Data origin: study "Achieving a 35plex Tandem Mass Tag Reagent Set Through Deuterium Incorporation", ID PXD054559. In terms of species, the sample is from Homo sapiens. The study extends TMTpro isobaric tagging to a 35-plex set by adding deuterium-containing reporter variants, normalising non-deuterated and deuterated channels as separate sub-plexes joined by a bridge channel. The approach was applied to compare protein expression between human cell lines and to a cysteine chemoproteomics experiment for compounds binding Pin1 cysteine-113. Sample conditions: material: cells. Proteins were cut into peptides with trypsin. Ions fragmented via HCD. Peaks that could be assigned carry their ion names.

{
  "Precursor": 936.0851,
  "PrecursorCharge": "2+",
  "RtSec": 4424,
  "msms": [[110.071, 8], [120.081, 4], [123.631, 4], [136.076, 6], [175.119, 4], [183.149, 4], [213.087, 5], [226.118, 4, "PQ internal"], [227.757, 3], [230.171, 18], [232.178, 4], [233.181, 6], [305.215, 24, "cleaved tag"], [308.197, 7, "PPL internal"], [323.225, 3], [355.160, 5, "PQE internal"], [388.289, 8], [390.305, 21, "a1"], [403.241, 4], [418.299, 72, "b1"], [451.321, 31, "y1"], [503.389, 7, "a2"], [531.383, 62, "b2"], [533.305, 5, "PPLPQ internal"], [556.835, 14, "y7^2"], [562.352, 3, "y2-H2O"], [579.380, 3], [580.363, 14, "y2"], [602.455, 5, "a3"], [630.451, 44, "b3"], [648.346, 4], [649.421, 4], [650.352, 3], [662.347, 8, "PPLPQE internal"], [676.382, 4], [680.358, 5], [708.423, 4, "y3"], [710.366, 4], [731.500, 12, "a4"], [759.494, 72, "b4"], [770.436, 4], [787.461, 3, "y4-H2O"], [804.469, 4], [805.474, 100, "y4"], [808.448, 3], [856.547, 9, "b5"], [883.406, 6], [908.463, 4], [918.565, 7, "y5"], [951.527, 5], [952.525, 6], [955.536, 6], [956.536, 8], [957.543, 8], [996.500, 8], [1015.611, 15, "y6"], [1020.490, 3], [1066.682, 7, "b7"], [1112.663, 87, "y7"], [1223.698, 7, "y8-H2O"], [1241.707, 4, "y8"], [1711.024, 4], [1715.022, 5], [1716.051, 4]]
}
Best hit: [+304.2071]-LIVEPPLPQEK[+304.2071], 90%
Modified residues: a TMTpro tag on the N-terminus and a TMTpro tag on K11
Share of listed intensity explained: 78%
Bonds covered: 10 of 10
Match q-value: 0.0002
From protein: Genetic suppressor element 1 (GSE1, Q14687)
Organism: Homo sapiens
Precursor neutral mass: 1870.156 Da